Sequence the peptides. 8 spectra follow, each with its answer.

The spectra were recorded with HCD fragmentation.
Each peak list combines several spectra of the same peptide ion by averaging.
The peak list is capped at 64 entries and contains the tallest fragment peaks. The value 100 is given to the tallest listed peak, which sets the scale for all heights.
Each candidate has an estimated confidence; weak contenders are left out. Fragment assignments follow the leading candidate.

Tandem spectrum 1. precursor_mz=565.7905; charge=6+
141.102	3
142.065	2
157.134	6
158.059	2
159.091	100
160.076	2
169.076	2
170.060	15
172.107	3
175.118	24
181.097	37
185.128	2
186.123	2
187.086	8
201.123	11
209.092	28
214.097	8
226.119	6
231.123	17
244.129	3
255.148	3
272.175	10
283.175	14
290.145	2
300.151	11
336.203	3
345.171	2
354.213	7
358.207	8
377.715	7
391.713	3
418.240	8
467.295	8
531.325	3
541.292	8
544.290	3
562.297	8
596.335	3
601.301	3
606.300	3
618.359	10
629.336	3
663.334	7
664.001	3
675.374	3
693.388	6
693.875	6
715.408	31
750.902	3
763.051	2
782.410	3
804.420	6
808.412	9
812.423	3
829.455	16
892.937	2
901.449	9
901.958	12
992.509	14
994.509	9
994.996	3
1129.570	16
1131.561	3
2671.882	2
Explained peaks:
175.118 y1
290.145 y2
418.240 y3
531.325 y4
618.359 y5
715.408 y6
358.207 y6^2
829.455 y7
992.509 y8
1129.570 y9
629.336 y10^2
693.388 y11^2
750.902 y12^2
808.412 y13^2
901.449 y14^2
601.301 y14^3
663.334 y15^3
763.051 y18^3
209.092 b2
562.297 b6
675.374 b7
804.420 b8
812.423 y7-NH3
892.937 y14-NH3^2
544.290 b6-H2O
181.097 a2
157.134 int. AL-CO
185.128 int. AL
186.123 int. GK
201.123 int. SL
244.129 int. DK
283.175 int. PGK
300.151 int. LAD
354.213 int. PGKA
467.295 int. PGKAL
541.292 int. PSLKD
596.335 int. PGKALE
159.091 imm. W
901.958 y14^2 M+1
Proposed sequence: Q(-17.03)PPGKALEWLADIWWDDKKHYNPSLKDR (very high)
Order not shown by the fragments: Q1-P2, P3-A6, W9-L10, A11-I13

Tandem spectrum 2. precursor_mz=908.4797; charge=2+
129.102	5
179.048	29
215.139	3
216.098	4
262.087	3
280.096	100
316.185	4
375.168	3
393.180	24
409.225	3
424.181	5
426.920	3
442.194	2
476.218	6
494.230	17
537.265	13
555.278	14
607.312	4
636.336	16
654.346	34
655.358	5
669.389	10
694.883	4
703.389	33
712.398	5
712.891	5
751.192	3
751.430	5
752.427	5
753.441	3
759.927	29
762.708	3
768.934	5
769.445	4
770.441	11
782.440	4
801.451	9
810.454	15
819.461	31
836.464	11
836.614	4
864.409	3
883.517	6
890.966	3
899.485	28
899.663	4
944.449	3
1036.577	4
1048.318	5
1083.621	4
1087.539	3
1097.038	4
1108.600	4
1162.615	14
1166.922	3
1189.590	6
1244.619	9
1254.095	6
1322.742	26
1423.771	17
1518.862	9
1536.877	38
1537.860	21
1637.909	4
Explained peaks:
179.048 y1
280.096 y2
393.180 y3
494.230 y4
607.312 y5
1162.615 y10
442.194 b5
555.278 b6
654.346 b7
782.440 b8
1108.600 b11
1322.742 b13
1423.771 b14
712.398 b14^2
1536.877 b15
768.934 b15^2
1637.909 b16
819.461 b16^2
262.087 y2-H2O
375.168 y3-H2O
476.218 y4-H2O
424.181 b5-H2O
537.265 b6-H2O
636.336 b7-H2O
703.389 b14-H2O^2
1518.862 b15-H2O
759.927 b15-H2O^2
810.454 b16-H2O^2
215.139 int. TL
316.185 int. TLT
655.358 b7 M+1
712.891 b14^2 M+1
769.445 b15^2 M+1
1537.860 b15 M+1
Proposed sequence: ESGPALVKPTQTLTLTC(+57.02) (very high)
Order not shown by the fragments: E1-A5, P9-Q11

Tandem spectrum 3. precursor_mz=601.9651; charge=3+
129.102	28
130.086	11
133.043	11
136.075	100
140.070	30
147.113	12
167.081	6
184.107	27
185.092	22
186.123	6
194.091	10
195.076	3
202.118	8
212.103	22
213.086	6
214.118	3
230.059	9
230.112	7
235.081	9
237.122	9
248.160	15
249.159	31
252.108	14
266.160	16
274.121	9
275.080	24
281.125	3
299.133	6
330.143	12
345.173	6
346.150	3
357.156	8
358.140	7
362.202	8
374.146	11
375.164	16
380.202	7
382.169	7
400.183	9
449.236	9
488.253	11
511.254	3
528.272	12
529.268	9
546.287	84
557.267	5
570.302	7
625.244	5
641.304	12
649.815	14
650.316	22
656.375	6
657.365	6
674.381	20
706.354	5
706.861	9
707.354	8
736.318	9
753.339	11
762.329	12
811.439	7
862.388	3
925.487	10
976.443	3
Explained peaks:
147.113 y1
248.160 y2
362.202 y3
449.236 y4
546.287 y5
674.381 y6
811.439 y7
925.487 y8
649.815 y11^2
706.354 y12^2
230.112 b2
129.102 y1-H2O
130.086 y1-NH3
345.173 y3-NH3
528.272 y5-H2O
656.375 y6-H2O
641.304 y11-NH3^2
212.103 b2-H2O
213.086 b2-NH3
375.164 b3-H2O
488.253 b4-H2O
762.329 b6-H2O
202.118 a2
167.081 int. PS-H2O
185.092 int. PS
186.123 int. NV-CO
214.118 int. NV
252.108 int. NH
266.160 int. HK
274.121 int. IC(+57.02)
275.080 int. C(+57.02)N
281.125 int. PSN-H2O
299.133 int. PSN
374.146 int. C(+57.02)NV
380.202 int. NHK
400.183 int. PSNT
133.043 imm. C(cam)
136.075 imm. Y
650.316 y11^2 M+1
Proposed sequence: QTYIC(+57.02)NVNHKPSNTK (very high)
Order not shown by the fragments: Q1-T2, C5-V7

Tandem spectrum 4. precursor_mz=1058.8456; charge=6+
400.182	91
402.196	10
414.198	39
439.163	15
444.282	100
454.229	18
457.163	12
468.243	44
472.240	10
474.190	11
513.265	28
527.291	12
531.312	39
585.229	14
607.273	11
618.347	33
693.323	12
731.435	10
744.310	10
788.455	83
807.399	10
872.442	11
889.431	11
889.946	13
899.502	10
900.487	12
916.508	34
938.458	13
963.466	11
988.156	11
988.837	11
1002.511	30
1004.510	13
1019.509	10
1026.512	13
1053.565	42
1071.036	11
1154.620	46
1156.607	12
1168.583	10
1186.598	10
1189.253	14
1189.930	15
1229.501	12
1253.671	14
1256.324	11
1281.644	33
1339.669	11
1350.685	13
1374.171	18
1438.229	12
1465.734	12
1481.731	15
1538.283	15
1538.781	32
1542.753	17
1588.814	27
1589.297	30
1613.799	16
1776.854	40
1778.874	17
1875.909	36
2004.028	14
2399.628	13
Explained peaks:
444.282 y4
531.312 y5
618.347 y6
731.435 y7
788.455 y8
916.508 y9
1053.565 y10
527.291 y10^2
1154.620 y11
1253.671 y12
1542.753 y14
1613.799 y15
807.399 y15^2
1776.854 y16
1875.909 y17
938.458 y17^2
2004.028 y18
1002.511 y18^2
1071.036 y19^2
1374.171 y24^2
1438.229 y25^2
1481.731 y26^2
988.156 y26^3
1538.283 y27^2
1588.814 y28^2
400.182 b4
513.265 b5
899.502 y9-NH3
402.196 int. SKAD
414.198 int. DNAL
1538.781 y27^2 M+1
1589.297 y28^2 M+1
Proposed sequence: VDNALQSGNSQESVTEQDSKDSTYSLSSTLTLSKADYEKHKVYAC(+57.02)EVTHQGLSSPVTK (high)
Order not shown by the fragments: V1-A4, Q6-L30, A35-K39, C45-E46, P55-K58

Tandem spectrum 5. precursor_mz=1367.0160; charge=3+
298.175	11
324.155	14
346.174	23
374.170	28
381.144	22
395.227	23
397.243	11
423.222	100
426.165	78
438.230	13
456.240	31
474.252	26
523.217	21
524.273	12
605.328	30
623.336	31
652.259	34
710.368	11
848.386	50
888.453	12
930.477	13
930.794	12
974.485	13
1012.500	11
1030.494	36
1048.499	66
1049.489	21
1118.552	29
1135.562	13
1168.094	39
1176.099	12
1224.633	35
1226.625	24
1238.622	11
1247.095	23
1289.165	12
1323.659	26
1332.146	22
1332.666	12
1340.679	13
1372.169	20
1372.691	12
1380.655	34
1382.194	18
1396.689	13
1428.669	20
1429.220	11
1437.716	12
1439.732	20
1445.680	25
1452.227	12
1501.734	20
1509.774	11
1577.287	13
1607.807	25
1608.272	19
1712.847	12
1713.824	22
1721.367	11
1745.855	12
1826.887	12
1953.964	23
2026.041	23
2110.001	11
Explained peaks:
1226.625 y12
1509.774 y15
1289.165 y26^2
1332.666 y27^2
426.165 b3
523.217 b4
652.259 b5
848.386 b7
1048.499 b9
1135.562 b10
1247.095 b23^2
1380.655 b26^2
1323.659 y27-H2O^2
1030.494 b9-H2O
1745.855 b16-H2O
1238.622 b23-NH3^2
1372.169 b26-NH3^2
1428.669 b27-NH3^2
1607.807 b31-H2O^2
1608.272 b31-NH3^2
298.175 int. PVT
324.155 int. PEP
346.174 int. TFP
374.170 int. FPE
397.243 int. PVTV
423.222 int. PEPV
524.273 int. PEPVT
623.336 int. PEPVTV
1049.489 b9 M+1
1372.691 b26-NH3^2 M+1
Proposed sequence: DYFPEPVTVSWNSGALTSGVHTFPAVLQSSGLYSLSSVV (high)
Order not shown by the fragments: D1-F3, P6-V7, T8-V9, W11-N12, G14-F23, A25-V26, Q28-V39

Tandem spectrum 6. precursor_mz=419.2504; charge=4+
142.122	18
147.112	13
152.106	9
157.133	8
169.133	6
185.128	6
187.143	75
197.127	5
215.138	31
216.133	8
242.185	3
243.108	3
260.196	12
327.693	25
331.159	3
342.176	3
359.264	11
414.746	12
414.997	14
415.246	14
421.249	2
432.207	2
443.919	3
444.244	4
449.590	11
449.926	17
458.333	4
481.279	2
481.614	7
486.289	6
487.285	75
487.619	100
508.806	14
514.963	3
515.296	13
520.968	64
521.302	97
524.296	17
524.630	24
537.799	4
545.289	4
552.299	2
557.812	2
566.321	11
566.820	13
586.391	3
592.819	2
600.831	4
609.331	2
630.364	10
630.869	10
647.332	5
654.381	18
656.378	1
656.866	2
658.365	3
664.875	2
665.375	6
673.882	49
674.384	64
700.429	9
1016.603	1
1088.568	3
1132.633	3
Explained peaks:
147.112 y1
260.196 y2
359.264 y3
458.333 y4
586.391 y5
700.429 y6
1016.603 y9
508.806 y9^2
566.321 y10^2
630.364 y11^2
673.882 y12^2
449.590 y12^3
487.285 y13^3
520.968 y14^3
215.138 b2
242.185 y2-H2O
664.875 y12-H2O^2
665.375 y12-NH3^2
197.127 b2-H2O
187.143 a2
414.746 parent-H2O^4
216.133 int. SK
243.108 int. NQ
331.159 int. SKD
342.176 int. NQV
432.207 int. SKDT
444.244 int. ISKD
414.997 parent-H2O^4 M+1
415.246 parent-H2O^4 M+2
449.926 y12^3 M+1
487.619 y13^3 M+1
521.302 y14^3 M+1
566.820 y10^2 M+1
630.869 y11^2 M+1
674.384 y12^2 M+1
Proposed sequence: LTISKDTSKNQVVLK (very high)
Order not shown by the fragments: T7-K9

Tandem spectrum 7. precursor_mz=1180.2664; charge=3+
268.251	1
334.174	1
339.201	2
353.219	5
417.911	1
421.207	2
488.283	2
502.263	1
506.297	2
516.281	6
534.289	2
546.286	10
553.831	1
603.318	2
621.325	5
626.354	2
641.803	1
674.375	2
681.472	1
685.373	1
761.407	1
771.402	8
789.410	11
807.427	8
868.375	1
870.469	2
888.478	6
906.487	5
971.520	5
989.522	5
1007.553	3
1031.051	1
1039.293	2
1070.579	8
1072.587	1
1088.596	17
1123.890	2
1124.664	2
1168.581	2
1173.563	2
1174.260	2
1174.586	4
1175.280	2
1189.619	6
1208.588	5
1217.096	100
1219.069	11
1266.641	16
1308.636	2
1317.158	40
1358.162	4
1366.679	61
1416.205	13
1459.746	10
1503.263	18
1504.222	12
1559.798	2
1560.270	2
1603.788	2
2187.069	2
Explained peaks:
546.286 y5
674.375 y6
1168.581 y21^2
1217.096 y22^2
1266.641 y23^2
1317.158 y24^2
1366.679 y25^2
1416.205 y26^2
1459.746 y27^2
1503.263 y28^2
1559.798 y29^2
334.174 b3
421.207 b4
534.289 b5
621.325 b6
807.427 b8
906.487 b9
1007.553 b10
1208.588 y22-NH3^2
1308.636 y24-NH3^2
1358.162 y25-NH3^2
516.281 b5-H2O
603.318 b6-H2O
789.410 b8-H2O
888.478 b9-H2O
989.522 b10-H2O
1088.596 b11-H2O
506.297 a5
1174.260 parent-H2O^3
1174.586 parent-NH3^3
Proposed sequence: GLYSLSSVVTVPSSSLGTQTYIC(+57.02)NVNHKPSNTK (high)
Order not shown by the fragments: G1-Y3, S13-H27, P29-K33

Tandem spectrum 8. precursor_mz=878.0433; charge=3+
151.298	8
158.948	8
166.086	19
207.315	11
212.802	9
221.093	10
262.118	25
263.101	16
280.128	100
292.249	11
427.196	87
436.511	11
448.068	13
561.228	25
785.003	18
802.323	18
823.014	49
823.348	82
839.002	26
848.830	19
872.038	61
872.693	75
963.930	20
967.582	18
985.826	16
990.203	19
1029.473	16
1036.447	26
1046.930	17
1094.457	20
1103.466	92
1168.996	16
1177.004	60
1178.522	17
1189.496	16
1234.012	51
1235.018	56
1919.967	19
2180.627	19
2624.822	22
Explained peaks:
166.086 y1
280.128 y2
427.196 y3
802.323 y6
1029.473 y8
1189.496 y9
1036.447 y17^2
561.228 b5
1046.930 b18^2
1103.466 b19^2
1177.004 b20^2
1234.012 b21^2
262.118 y2-H2O
263.101 y2-NH3
1094.457 b19-H2O^2
872.038 parent-H2O^3
Proposed sequence: VTNMDPADTATYYC(+57.02)ARDM(+15.99)IFNF (high)
Order not shown by the fragments: V1-D5, P6-Y13, A15-R16, D17-M18